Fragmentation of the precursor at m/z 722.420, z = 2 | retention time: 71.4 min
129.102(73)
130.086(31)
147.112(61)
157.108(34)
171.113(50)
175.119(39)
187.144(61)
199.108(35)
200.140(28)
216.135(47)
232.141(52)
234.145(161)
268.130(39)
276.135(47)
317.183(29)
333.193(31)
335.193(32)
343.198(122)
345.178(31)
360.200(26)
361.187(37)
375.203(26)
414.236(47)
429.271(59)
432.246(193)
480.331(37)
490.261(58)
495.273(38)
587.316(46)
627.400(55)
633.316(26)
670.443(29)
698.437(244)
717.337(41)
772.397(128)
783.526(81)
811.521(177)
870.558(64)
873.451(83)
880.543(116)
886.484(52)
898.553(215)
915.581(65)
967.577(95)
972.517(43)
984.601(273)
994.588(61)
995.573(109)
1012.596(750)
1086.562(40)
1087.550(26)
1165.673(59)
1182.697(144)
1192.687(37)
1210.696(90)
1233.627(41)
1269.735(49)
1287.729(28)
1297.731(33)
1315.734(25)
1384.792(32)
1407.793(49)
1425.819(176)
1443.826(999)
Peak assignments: y1+ 147.112 | y2+ 234.145 | y3+ 335.193 | y4+ 432.246 | y6+ 633.316 | y12+ 1287.729 | b4+ 480.331 | b5+ 627.400 | b6+ 698.437 | b7+ 811.521 | b8+ 898.553 | b9+ 1012.596 | b11+ 1210.696 | b12+ 1297.731 | y1-H2O+ 129.102 | y1-NH3+ 130.086 | y2-H2O+ 216.135 | y3-H2O+ 317.183 | y4-H2O+ 414.236 | b8-H2O+ 880.543 | b9-H2O+ 994.588 | b9-NH3+ 995.573 | b11-H2O+ 1192.687 | a6+ 670.443 | a7+ 783.526 | a8+ 870.558 | a9+ 984.601 | a11+ 1182.697 | a12+ 1269.735 | prec+ 1443.826 | internal PT-CO 171.113 | internal PT 199.108
Assignment: RPIIFALSNPTSK
Match confidence: secure, 99%
Elemental formula: C66H110N18O18 | Monoisotopic mass: 1442.8245 Da | Explained intensity: 72% | Backbone bonds with an ion: 10 of 12 | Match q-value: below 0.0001 | Measured neutral mass: 1442.825 Da | Order not fixed by the main ion series: P2-I4

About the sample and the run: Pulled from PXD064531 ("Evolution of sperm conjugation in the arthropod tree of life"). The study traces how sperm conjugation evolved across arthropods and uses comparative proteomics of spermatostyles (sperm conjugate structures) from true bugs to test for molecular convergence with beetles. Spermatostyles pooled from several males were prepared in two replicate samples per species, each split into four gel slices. Spermatostyles microdissected from seminal vesicles, sperm removed, solubilised in Laemmli buffer, separated by SDS-PAGE into 4 slices, in-gel trypsin digestion; nanoLC C18 90 min gradient on Orbitrap Fusion Lumos, data-dependent top-20 CID MS/MS. Experimental condition: organism: Cuerna striata; material: spermatostyles (pooled from several males); extract: SDS-PAGE gel slice, in-gel tryptic digest; fraction: gel slice 2. Cleavage enzyme: trypsin. The instrument was Orbitrap Fusion Lumos.